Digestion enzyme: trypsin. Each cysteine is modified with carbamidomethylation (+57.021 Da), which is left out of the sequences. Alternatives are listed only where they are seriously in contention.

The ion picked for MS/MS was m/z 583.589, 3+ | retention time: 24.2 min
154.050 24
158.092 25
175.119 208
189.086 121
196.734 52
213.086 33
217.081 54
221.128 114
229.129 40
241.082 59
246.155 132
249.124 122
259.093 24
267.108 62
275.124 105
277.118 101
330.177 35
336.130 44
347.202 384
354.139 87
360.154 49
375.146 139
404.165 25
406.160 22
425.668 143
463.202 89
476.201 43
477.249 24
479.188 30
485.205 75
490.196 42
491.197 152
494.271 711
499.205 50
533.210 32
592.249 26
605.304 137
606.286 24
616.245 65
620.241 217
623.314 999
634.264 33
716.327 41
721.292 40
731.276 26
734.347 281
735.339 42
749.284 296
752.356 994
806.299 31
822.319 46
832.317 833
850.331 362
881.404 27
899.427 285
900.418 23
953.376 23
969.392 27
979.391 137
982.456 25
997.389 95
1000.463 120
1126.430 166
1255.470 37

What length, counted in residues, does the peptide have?
The peptide is 14 residues long.

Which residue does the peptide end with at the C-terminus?
Arginine, symbol R.

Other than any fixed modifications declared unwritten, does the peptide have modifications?
No, nothing to report.

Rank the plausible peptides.
SEHHEETFEEFTAR 0.99

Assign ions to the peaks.
158.092 y(1)-NH3, 175.119 y(1), 189.086 a(2), 217.081 b(2), 221.128 internal TF-CO, 229.129 y(2)-NH3, 241.082 internal EE-H2O, 246.155 y(2), 249.124 internal TF, 259.093 internal EE, 267.108 internal EH, 275.124 internal HH, 277.118 internal FE, 330.177 y(3)-NH3, 336.130 b(3)-H2O, 347.202 y(3), 354.139 b(3), 375.146 b(6)++, 404.165 internal EHH, 406.160 internal FEE, 425.668 b(7)++, 463.202 a(4), 477.249 y(4)-NH3, 490.196 b(8)-H2O++, 491.197 b(4), 494.271 y(4), 499.205 b(8)++, 533.210 internal EHHE, 592.249 a(5), 605.304 y(5)-H2O, 606.286 y(5)-NH3, 620.241 b(5), 623.314 y(5), 721.292 a(6), 731.276 b(6)-H2O, 734.347 y(6)-H2O, 749.284 b(6), 752.356 y(6), 832.317 b(7)-H2O, 850.331 b(7), 899.427 y(7), 979.391 b(8)-H2O, 982.456 y(8)-H2O, 997.389 b(8), 1000.463 y(8)

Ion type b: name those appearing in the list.
b2, b3, b4, b5, b6, b7 and b8.

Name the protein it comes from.
Cytochrome c oxidase subunit 6, mitochondrial (SMACR_06640, A0A8S8ZNE6), residues 41 to 54.

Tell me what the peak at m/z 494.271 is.
The ion y(4) gives the peak at m/z 494.271; it corresponds to the last 4 residues (FTAR), charge 1+.

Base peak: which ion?
That peak, m/z 623.314, is y(5): the last 5 residues (EFTAR), charge 1+.